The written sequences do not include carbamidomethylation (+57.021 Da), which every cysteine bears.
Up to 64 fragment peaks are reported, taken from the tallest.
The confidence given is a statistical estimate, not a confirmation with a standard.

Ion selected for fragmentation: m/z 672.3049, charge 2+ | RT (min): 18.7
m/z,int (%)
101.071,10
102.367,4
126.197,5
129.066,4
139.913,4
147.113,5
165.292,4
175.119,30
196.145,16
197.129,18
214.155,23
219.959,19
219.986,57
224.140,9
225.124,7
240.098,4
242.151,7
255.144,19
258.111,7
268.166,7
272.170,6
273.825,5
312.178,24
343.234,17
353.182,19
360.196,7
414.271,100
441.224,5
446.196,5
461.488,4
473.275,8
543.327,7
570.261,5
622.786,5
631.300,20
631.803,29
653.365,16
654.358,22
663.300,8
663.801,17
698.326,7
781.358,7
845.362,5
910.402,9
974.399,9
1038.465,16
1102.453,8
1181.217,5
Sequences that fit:
1. QLQEM[+15.9949]QEEHR | 99%
Mods: oxidation on M5; Precursor mass error: +1.3 ppm; Matched intensity: 35%; Backbone bonds with an ion: 8 of 9; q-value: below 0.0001; Taxon: Drosophila melanogaster
Explained peaks:
- y1, 175.12
- y2, 312.18
- y3, 441.22
- y4, 570.26
- y5, 698.33
- y6, 845.36
- y7, 974.40
- y8, 1102.45
- b2, 242.15
- y6-64, 781.36
- y7-64, 910.40
- y8-64, 1038.47
- b2-18, 224.14
- b2-17, 225.12
- b3-17, 353.18
- a1, 101.07
- a2, 214.16
- parent-18^2+, 663.30
- parent-17^2+, 663.80

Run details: The sample was obtained from Drosophila melanogaster. Cleavage enzyme: trypsin. For these measurements the instrument was Q Exactive HF and fragmentation was done by HCD.